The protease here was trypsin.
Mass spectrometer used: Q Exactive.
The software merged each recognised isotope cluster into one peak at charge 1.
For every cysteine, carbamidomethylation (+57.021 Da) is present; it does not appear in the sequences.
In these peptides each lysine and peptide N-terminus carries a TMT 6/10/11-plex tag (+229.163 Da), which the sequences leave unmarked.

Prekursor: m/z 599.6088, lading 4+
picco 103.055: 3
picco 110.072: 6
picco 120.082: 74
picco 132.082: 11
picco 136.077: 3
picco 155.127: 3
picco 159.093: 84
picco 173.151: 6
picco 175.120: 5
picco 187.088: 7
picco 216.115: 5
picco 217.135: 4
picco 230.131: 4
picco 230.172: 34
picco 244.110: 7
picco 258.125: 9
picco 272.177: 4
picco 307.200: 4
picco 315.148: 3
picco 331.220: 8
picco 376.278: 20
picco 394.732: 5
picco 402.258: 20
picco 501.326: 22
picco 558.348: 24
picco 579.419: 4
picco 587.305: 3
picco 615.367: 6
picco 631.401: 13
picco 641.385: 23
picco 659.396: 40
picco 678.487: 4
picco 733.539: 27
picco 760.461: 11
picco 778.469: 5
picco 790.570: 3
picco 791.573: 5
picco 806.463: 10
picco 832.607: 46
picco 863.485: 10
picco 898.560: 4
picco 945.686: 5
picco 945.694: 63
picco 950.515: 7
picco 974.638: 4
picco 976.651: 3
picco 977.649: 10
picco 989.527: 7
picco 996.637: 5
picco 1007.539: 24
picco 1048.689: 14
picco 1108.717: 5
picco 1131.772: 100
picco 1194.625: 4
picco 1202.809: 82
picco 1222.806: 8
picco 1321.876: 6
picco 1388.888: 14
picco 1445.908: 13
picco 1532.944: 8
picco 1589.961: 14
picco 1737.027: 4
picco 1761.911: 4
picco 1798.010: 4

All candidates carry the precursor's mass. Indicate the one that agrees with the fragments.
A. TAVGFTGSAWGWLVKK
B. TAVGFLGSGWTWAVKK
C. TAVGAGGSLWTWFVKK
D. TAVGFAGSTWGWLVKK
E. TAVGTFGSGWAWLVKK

E: TAVGTFGSGWAWLVKK.

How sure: 0.99
Peaks accounted for: 376.278 y1 | 733.539 y2 | 832.607 y3 | 945.686 y4 | 1131.772 y5 | 1202.809 y6 | 1388.888 y7 | 1445.908 y8 | 1532.944 y9 | 1589.961 y10 | 1737.027 y11 | 331.220 b1 | 402.258 b2 | 501.326 b3 | 558.348 b4 | 659.396 b5 | 806.463 b6 | 863.485 b7 | 950.515 b8 | 1007.539 b9 | 641.385 b5-H2O | 989.527 b9-H2O | 631.401 a5 | 778.469 a6 | 216.115 int GW-CO | 230.131 int WA-CO | 244.110 int GW | 258.125 int WA | 315.148 int GWA | 120.082 imm. F | 159.093 imm. W | 230.172 intact tag